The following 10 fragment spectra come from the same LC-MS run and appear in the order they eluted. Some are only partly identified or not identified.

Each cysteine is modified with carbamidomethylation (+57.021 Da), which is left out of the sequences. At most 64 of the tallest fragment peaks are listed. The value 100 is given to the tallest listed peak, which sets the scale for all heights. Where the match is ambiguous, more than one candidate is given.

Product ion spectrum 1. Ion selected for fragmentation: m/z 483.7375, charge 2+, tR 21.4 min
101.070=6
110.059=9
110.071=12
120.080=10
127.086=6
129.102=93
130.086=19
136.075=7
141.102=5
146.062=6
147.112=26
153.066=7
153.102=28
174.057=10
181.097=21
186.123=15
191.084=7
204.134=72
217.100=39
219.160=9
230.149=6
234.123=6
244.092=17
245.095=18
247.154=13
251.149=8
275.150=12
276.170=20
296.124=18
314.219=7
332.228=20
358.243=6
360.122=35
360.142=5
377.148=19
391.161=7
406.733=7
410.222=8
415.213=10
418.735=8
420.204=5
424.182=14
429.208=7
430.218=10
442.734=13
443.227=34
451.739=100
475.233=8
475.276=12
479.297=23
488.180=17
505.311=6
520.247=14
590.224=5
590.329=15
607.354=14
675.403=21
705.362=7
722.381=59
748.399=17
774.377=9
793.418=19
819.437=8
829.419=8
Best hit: (+26.02)-M(+15.99)ADQFKGK (prob. 90%)
PTMs: an acetaldehyde adduct on the N-terminus and oxidation on M1
Explained intensity: 63%
Protein: Cytochrome c assembly protein (Fjoh_2951, A5FFP0)
Position in protein: 250-257
Neutral mass: 965.460 Da
Residues whose order the peaks leave open: none
Peak identities: 101.07: Q immonium, 120.08: F immonium, 129.10: y1-H2O, 130.09: y1-NH3, 146.06: a1, 147.11: y1, 174.06: b1, 181.10: b2-CH4SO, 186.12: y2-H2O, 204.13: y2, 217.10: a2, 245.10: b2, 296.12: b3-CH4SO, 314.22: y3-H2O, 332.23: y3, 360.12: b3, 391.16: internal-DQF, 424.18: b4-CH4SO, 451.74: precursor-CH4SO^2+, 479.30: y4, 488.18: b4, 590.33: y5-NH3, 607.35: y5, 705.36: y6-NH3, 722.38: y6, 793.42: y7

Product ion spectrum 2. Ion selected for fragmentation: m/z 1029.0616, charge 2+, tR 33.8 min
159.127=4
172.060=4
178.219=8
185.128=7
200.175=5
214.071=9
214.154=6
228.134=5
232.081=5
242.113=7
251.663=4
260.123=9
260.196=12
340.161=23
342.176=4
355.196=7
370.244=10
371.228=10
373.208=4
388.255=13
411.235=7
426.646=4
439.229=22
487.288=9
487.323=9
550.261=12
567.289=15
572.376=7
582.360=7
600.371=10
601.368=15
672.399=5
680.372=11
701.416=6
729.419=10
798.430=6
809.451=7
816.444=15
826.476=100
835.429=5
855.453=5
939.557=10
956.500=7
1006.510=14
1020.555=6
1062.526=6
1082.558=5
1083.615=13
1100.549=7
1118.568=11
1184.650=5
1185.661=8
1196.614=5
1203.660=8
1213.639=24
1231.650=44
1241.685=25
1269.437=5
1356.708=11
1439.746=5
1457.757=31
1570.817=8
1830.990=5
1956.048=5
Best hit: KVTGTITDGTGSLPGANVQIK (prob. 99%)
PTMs: none
Explained intensity: 80%
Protein: SusC-like TonB-dependent receptor (Fjoh_0736, A5FLZ8)
Position in protein: 25-45
Neutral mass: 2056.109 Da
Residues whose order the peaks leave open: K1-T5, G11-S12, I20-K21
Peak identities: 200.18: a2, 228.13: internal-VQ, 242.11: internal-TGT-H2O, 260.12: internal-TGT, 260.20: y2, 340.16: internal-PGAN, 342.18: internal-NVQ, 355.20: internal-GSLP, 370.24: y3-H2O, 371.23: y3-NH3, 373.21: internal-TGTI, 388.26: y3, 439.23: internal-PGANV, 487.29: b5, 487.32: y4, 567.29: internal-PGANVQ, 572.38: a6, 582.36: b6-H2O, 600.37: b6, 601.37: y5, 672.40: y6, 701.42: b7, 729.42: y7, 798.43: b8-H2O, 809.45: y8-NH3, 816.44: b8, 826.48: y8, 855.45: b9-H2O, 939.56: y9, 956.50: b10-H2O, 1020.56: precursor-NH3^2+, 1083.62: y11, 1100.55: b12-H2O, 1118.57: b12, 1184.65: y12, 1203.66: a13, 1213.64: b13-H2O, 1231.65: b13, 1241.69: y13, 1356.71: y14, 1439.75: b16-NH3, 1457.76: y15, 1570.82: b17

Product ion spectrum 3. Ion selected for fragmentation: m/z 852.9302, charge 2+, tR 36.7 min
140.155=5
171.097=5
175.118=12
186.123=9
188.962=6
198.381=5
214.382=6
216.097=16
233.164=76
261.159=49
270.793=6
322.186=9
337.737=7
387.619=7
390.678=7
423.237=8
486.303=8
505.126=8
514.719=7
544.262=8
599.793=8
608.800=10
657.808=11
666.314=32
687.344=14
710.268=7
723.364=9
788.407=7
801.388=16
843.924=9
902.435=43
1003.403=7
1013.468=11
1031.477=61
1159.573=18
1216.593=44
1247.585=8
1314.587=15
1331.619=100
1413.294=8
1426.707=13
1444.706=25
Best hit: FLIN(+0.98)GKETNTYTFR (prob. 90%)
PTMs: deamidation on N4
Explained intensity: 79%
Protein: Signal peptidase I (Fjoh_0206, A5FNI1)
Position in protein: 411-424
Neutral mass: 1703.846 Da
Residues whose order the peaks leave open: F1-L2, T10-Y11
Peak identities: 175.12: y1, 186.12: internal-GK, 216.10: internal-TN, 233.16: a2, 261.16: b2, 322.19: y2, 423.24: y3, 599.79: y10-H2O^2+, 608.80: y10^2+, 666.31: y11^2+, 687.34: y5, 801.39: y6, 843.92: precursor-H2O^2+, 902.44: y7, 1013.47: y8-H2O, 1031.48: y8, 1159.57: y9, 1216.59: y10, 1314.59: y11-NH3, 1331.62: y11, 1444.71: y12

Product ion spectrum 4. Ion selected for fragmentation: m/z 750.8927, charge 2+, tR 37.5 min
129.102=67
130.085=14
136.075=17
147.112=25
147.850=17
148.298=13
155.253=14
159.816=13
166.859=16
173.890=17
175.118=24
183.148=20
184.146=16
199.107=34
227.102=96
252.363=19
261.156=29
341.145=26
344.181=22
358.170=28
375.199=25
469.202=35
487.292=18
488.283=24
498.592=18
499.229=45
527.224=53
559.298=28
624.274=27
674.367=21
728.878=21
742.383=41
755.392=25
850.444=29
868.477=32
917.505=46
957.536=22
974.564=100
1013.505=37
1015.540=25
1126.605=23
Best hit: (+26.02)-EAYHPILYLNNK (prob. 90%)
PTMs: an acetaldehyde adduct on the N-terminus
Explained intensity: 62%
Protein: DNA mismatch repair protein MutS domain protein (Fjoh_2913, A5FFT2)
Position in protein: 307-318
Neutral mass: 1499.771 Da
Residues whose order the peaks leave open: E1-A2, Y3-H4
Peak identities: 129.10: y1-H2O, 130.09: y1-NH3, 136.08: Y immonium, 147.11: y1, 199.11: a2, 227.10: b2, 261.16: y2, 358.17: y3-NH3, 375.20: y3, 487.29: internal-PILY, 488.28: y4, 499.23: a4, 527.22: b4, 624.27: b5, 742.38: precursor-NH3^2+, 850.44: b7, 957.54: y8-NH3, 974.56: y8, 1013.51: b8, 1126.61: b9

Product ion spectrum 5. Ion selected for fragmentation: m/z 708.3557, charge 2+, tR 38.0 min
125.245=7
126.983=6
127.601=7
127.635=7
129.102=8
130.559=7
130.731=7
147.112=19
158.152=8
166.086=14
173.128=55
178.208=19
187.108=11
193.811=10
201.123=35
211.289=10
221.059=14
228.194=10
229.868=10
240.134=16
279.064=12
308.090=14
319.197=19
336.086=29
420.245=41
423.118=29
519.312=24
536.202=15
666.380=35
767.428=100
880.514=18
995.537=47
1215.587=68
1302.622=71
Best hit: ISGM(+31.99)DITFVTTAK (prob. 90%)
PTMs: dioxidation on M4
Explained intensity: 83%
Protein: Large ribosomal subunit protein uL5 (rplE, A5FMY8)
Position in protein: 152-164
Neutral mass: 1414.697 Da
Residues whose order the peaks leave open: G3-M4, T11-A12
Peak identities: 129.10: y1-H2O, 147.11: y1, 173.13: a2, 201.12: b2, 221.06: internal-GM(+31.99), 240.13: b3-H2O, 279.06: internal-M(+31.99)D, 308.09: internal-SGM(+31.99), 319.20: y3, 336.09: internal-GM(+31.99)D, 420.25: y4, 423.12: internal-SGM(+31.99)D, 519.31: y5, 536.20: b5, 666.38: y6, 767.43: y7, 880.51: y8, 995.54: y9, 1215.59: y11, 1302.62: y12

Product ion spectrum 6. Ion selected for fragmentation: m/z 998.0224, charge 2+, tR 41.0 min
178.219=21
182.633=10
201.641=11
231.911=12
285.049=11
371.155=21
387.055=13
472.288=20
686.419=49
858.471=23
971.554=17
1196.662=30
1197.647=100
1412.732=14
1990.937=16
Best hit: LVSGPESQPEIGN(+0.98)TLPLSR (prob. 90%)
PTMs: deamidation on N13
Explained intensity: 66%
Protein: Large ribosomal subunit protein uL2 (rplB, A5FMZ7)
Position in protein: 116-134
Neutral mass: 1994.030 Da
Residues whose order the peaks leave open: L1-E6, S7-Q8, P9-E10, G12-N13, T14-L15, P16-R19
Peak identities: 371.16: internal-SGPE, 472.29: y4, 686.42: y6, 858.47: y8, 971.55: y9, 1197.65: y11, 1412.73: y13

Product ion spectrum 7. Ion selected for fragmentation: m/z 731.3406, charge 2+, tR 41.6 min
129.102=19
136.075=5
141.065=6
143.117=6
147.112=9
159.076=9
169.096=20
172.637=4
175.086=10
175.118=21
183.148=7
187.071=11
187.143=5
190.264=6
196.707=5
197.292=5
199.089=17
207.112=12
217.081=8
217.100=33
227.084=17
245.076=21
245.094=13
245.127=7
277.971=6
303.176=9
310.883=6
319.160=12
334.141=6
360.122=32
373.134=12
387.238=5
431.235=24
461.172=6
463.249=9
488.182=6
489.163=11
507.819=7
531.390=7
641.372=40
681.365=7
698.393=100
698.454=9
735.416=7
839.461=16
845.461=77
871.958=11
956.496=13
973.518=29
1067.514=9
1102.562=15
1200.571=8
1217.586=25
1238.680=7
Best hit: (+42.01)-AMDEQFGPLGAQR (prob. 80%)
Neutral mass: 1460.667 Da
Peak identities: 175.12: y1, 217.08: internal-DE-CO, 217.10: a2, 227.08: b2-H2O, 245.08: internal-DE, 245.09: b2, 303.18: y2, 360.12: b3, 373.13: internal-DEQ, 431.24: y4, 461.17: a4, 489.16: b4, 641.37: y6, 681.37: y7-NH3, 698.39: y7, 845.46: y8, 956.50: y9-NH3, 973.52: y9, 1102.56: y10, 1200.57: y11-NH3, 1217.59: y11

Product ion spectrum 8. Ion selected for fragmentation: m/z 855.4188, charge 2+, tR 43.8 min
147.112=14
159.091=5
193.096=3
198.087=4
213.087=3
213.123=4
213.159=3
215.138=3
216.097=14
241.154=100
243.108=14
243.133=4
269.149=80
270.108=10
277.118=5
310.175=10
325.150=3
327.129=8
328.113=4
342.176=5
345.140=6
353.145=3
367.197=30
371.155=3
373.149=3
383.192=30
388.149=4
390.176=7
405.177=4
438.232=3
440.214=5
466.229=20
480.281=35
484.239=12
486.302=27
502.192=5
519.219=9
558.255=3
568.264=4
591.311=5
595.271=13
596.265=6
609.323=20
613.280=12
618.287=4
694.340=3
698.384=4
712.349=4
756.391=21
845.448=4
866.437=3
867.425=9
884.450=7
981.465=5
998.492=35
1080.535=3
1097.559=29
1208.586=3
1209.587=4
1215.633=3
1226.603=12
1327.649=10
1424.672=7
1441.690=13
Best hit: (+26.02)-LENTEVNQFELGYK (prob. 80%)
Neutral mass: 1708.823 Da
Peak identities: 147.11: y1, 198.09: internal-NT-H2O, 215.14: internal-EL-CO, 216.10: internal-NT, 241.15: a2, 243.11: internal-NQ, 243.13: internal-EL, 269.15: b2, 277.12: internal-FE, 310.18: y2, 327.13: internal-ENT-H2O, 342.18: internal-VNQ, 345.14: internal-ENT, 367.20: y3, 383.19: b3, 390.18: internal-NQF, 405.18: internal-QFE, 466.23: b4-H2O, 480.28: y4, 484.24: b4, 519.22: internal-NQFE, 591.31: y5-H2O, 595.27: b5-H2O, 609.32: y5, 613.28: b5, 694.34: b6-H2O, 712.35: b6, 756.39: y6, 866.44: y7-H2O, 867.43: y7-NH3, 884.45: y7, 981.47: y8-NH3, 998.49: y8, 1080.54: y9-NH3, 1097.56: y9, 1208.59: y10-H2O, 1209.59: y10-H2O 13C, 1226.60: y10, 1327.65: y11, 1424.67: y12-NH3, 1441.69: y12

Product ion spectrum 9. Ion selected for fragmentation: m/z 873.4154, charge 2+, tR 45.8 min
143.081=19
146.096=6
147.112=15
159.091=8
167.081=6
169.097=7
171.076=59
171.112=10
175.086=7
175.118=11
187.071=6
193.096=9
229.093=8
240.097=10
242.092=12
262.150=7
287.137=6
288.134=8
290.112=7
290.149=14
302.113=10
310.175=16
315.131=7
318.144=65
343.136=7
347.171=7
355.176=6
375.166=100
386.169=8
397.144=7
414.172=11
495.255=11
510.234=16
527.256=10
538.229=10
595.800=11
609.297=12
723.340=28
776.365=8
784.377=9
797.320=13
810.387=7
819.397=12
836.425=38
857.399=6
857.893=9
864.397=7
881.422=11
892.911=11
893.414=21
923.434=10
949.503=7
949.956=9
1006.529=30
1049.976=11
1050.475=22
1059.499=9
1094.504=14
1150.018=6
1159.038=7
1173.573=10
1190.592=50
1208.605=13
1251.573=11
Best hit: (+42.01)-SGFGYWGILNNNAYK (prob. 85%)
PTMs: acetylation on the N-terminus
Explained intensity: 24%
Protein: Porin (Fjoh_1779, A5FJ03)
Position in protein: 290-304
Neutral mass: 1744.816 Da
Residues whose order the peaks leave open: S1-G2, F3-W6, N12-A13
Peak identities: 147.11: y1, 159.09: W immonium, 187.07: b2, 310.18: y2, 343.14: internal-NNN, 414.17: internal-NNNA, 495.26: y4, 609.30: y5, 723.34: y6, 797.32: b7, 819.40: y7-NH3, 836.43: y7, 949.50: y8, 1006.53: y9, 1251.57: b11

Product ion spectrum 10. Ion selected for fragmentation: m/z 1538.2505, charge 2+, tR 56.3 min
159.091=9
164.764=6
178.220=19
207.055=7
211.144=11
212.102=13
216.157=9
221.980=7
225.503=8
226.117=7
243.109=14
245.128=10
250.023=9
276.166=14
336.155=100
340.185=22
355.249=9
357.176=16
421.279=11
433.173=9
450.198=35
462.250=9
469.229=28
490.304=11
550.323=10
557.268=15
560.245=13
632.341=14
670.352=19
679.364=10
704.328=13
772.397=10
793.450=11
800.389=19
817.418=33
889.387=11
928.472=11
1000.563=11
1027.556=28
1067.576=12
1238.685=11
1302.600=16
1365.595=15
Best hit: ANKNELFPLPIEEIQFANGNWAQNPGY isolated at M+1 (prob. 60%)
Neutral mass: 3074.486 Da (M+1 peak)
Peak identities: 159.09: W immonium, 243.11: internal-ANG, 336.16: y3, 340.19: internal-PIE, 357.18: internal-NEL, 421.28: internal-PLPI, 433.17: y4-NH3, 450.20: y4, 469.23: internal-PIEE, 550.32: internal-PLPIE, 557.27: b5, 670.35: b6, 679.36: internal-PLPIEE, 800.39: b7-NH3, 817.42: b7, 1027.56: b9

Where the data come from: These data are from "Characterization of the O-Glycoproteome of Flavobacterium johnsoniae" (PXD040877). Taxonomy: Flavobacterium johnsoniae UW101. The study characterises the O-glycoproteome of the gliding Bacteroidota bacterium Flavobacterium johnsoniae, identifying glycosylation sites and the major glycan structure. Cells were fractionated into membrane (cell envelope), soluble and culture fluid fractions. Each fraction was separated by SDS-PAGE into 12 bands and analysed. Experimental condition: strain: UW101; extract: SDS-PAGE gel bands, trypsin digest. Protease for the digest: trypsin. The spectra were recorded on Orbitrap Fusion Lumos.